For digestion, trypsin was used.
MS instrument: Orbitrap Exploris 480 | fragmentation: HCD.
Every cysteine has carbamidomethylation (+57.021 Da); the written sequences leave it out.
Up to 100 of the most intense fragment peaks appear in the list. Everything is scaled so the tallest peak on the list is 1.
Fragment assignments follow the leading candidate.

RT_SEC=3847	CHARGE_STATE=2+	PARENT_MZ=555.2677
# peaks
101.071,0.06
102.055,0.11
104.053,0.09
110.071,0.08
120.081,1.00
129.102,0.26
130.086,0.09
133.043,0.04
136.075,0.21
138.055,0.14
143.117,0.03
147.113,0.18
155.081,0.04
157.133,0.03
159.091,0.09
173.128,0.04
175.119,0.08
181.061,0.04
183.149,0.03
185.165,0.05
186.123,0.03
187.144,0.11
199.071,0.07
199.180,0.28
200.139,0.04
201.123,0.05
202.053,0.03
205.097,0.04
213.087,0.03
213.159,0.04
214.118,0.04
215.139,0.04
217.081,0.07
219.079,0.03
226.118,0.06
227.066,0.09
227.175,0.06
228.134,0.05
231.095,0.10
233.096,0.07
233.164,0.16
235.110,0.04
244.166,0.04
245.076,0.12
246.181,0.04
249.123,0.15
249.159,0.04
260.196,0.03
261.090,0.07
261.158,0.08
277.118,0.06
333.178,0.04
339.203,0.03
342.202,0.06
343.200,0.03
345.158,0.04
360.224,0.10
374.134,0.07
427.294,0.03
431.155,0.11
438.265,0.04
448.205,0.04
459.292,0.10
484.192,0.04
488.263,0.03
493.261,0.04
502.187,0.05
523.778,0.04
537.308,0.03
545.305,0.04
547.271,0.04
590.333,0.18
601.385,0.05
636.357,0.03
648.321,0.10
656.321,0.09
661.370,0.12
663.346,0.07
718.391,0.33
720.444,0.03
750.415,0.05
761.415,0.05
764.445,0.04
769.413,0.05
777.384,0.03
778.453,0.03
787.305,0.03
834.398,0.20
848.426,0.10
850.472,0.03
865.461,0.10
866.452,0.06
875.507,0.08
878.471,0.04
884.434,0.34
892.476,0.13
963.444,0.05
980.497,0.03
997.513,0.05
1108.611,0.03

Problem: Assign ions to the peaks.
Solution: a1 102.06, M immonium 104.05, F immonium 120.08, y1-H2O 129.10, y1-NH3 130.09, y1 147.11, a2 217.08, b2-H2O 227.07, b2 245.08, y2 246.18, y3-NH3 343.20, MVN internal 345.16, y3 360.22, b3-H2O 374.13, b4-H2O 431.16, y4 459.29, y5 590.33, y6 661.37, y7 718.39, y8-NH3 848.43, y8 865.46

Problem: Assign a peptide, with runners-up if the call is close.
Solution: EDFGAMVNVK [99%]

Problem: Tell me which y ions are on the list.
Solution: y1, y2, y3, y4, y5, y6, y7 and y8.